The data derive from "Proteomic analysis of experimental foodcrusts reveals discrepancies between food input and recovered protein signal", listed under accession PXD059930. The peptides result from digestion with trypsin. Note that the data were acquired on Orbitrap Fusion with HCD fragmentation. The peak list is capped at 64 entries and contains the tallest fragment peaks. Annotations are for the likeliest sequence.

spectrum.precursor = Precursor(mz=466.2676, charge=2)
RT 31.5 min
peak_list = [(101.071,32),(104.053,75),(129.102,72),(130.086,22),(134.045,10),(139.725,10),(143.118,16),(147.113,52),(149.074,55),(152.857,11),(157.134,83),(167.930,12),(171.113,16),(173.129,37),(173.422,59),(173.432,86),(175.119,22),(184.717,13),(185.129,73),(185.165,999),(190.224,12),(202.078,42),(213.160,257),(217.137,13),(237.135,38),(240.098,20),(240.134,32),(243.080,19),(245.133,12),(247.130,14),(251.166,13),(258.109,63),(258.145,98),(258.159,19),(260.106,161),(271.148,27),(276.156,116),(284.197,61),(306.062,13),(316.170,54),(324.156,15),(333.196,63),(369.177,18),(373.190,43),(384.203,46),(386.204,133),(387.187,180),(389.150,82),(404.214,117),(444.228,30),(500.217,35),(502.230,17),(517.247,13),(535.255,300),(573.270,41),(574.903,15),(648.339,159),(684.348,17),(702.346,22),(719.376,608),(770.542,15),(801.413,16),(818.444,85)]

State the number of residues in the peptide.
8 residues long.

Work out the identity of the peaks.
147.113 -> y1+; 276.156 -> y2+; 404.214 -> y3+; 535.255 -> y4+; 648.339 -> y5+; 719.376 -> y6+; 818.444 -> y7+; 213.160 -> b2+; 284.197 -> b3+; 129.102 -> y1-H2O+; 130.086 -> y1-NH3+; 258.145 -> y2-H2O+; 386.204 -> y3-H2O+; 387.187 -> y3-NH3+; 517.247 -> y4-H2O+; 702.346 -> y6-NH3+; 801.413 -> y7-NH3+; 185.165 -> a2+; 143.118 -> VA-CO internal; 157.134 -> AL-CO internal; 171.113 -> VA internal; 185.129 -> AL internal; 217.137 -> LM-CO internal; 240.098 -> QE-H2O internal; 245.133 -> LM internal; 258.109 -> QE internal; 260.106 -> MQ internal; 316.170 -> ALM internal; 373.190 -> LMQ internal; 389.150 -> MQE internal; 444.228 -> ALMQ internal; 502.230 -> LMQE internal; 101.071 -> immonium Q; 104.053 -> immonium M

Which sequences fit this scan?
LVALMQEK
Probability correct: 99%

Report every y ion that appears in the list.
y1, y2, y3, y4, y5, y6 and y7.

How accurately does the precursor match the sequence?
From the calculated m/z, 466.2677, an error of -0.2 ppm follows.

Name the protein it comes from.
Myosin heavy chain, fast skeletal muscle isoform X3 (LOC106593100, A0ABM3E511, Salmo salar), residues 881 to 888; it is shared, with other genes numbering 4.

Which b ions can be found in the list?
b2 and b3.